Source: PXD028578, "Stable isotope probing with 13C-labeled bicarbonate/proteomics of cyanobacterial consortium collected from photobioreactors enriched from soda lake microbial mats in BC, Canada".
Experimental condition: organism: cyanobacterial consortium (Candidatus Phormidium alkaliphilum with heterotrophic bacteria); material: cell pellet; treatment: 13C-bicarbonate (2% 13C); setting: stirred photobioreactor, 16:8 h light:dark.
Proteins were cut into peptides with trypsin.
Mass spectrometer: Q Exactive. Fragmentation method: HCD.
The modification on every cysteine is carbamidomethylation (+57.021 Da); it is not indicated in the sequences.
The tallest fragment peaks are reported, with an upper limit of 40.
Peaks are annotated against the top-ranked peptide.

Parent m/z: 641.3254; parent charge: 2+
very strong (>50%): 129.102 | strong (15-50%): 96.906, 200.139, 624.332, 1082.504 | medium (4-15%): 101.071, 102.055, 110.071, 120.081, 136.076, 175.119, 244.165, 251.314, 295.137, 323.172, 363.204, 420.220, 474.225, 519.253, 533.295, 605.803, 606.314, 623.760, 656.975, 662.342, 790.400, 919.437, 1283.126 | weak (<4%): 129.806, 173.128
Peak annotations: 101.07 is imm. Q, 102.06 is imm. E, 136.08 is imm. Y, 175.12 is y1, 200.14 is b2, 363.20 is b3, 420.22 is y4, 474.23 is b4-H2O, 533.30 is y5, 605.80 is y10²⁺, 662.34 is y6, 790.40 is y7, 919.44 is y8, 1082.50 is y9
Peptide: AKYEQELASSR
Est. probability: 99%
PTMs: none
Mass error: +0.1 ppm
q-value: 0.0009
Precursor neutral mass: 1280.636 Da
Residues the ladder does not order: A8-S10